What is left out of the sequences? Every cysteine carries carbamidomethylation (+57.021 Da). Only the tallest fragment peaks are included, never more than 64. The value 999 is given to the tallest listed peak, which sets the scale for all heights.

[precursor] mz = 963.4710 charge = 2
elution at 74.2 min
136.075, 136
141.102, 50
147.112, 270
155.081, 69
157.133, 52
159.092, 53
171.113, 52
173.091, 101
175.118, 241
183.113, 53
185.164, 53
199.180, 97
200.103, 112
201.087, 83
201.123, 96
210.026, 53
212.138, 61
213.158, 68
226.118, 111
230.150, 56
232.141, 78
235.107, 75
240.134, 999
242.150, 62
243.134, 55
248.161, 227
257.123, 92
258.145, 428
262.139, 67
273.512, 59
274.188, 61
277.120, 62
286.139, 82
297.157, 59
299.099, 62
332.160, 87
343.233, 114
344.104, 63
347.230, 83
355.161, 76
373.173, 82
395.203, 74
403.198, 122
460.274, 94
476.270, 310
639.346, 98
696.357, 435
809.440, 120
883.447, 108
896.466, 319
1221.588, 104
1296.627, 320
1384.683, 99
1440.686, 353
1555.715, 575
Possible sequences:
  GSLIDGSGDDLSLGYEVTK, very strong, 99%
Modified residues: none; Chemical formula: C82H132N20O33; Precursor mass error: +0.5 ppm; Matched intensity: 64%; Backbone bonds with an ion: 11 of 18; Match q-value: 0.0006; From protein: Uncharacterized protein (PANT1444_LOCUS14350, A0A7S0EX36); Residues: 88-106; Organism: Phaeocystis antarctica; Specificity: one end was not made by the enzyme; Residues whose order the peaks leave open: G1-L3, G6-S7, G8-L11, G14-Y15
Peak identities:
136.075, 136 <immonium Y>
141.102, 50 <none>
147.112, 270 <y1>
155.081, 69 <none>
157.133, 52 <none>
159.092, 53 <none>
171.113, 52 <LG internal>
173.091, 101 <none>
175.118, 241 <none>
183.113, 53 <SL-H2O internal>
185.164, 53 <none>
199.180, 97 <none>
200.103, 112 <none>
201.087, 83 <none>
201.123, 96 <SL internal>
210.026, 53 <none>
212.138, 61 <none>
213.158, 68 <none>
226.118, 111 <none>
230.150, 56 <a3>
232.141, 78 <none>
235.107, 75 <none>
240.134, 999 <b3-H2O>
242.150, 62 <none>
243.134, 55 <none>
248.161, 227 <y2>
257.123, 92 <none>
258.145, 428 <b3>
262.139, 67 <none>
273.512, 59 <none>
274.188, 61 <none>
277.120, 62 <none>
286.139, 82 <IDG internal>
297.157, 59 <none>
299.099, 62 <none>
332.160, 87 <none>
343.233, 114 <none>
344.104, 63 <none>
347.230, 83 <y3>
355.161, 76 <none>
373.173, 82 <IDGS internal>
395.203, 74 <none>
403.198, 122 <none>
460.274, 94 <none>
476.270, 310 <y4>
639.346, 98 <none>
696.357, 435 <y6>
809.440, 120 <y7>
883.447, 108 <none>
896.466, 319 <y8>
1221.588, 104 <y11-H2O>
1296.627, 320 <y12>
1384.683, 99 <none>
1440.686, 353 <y14>
1555.715, 575 <y15>

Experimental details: Taxon: Phaeocystis antarctica. The protease used was trypsin. Acquired on Q Exactive.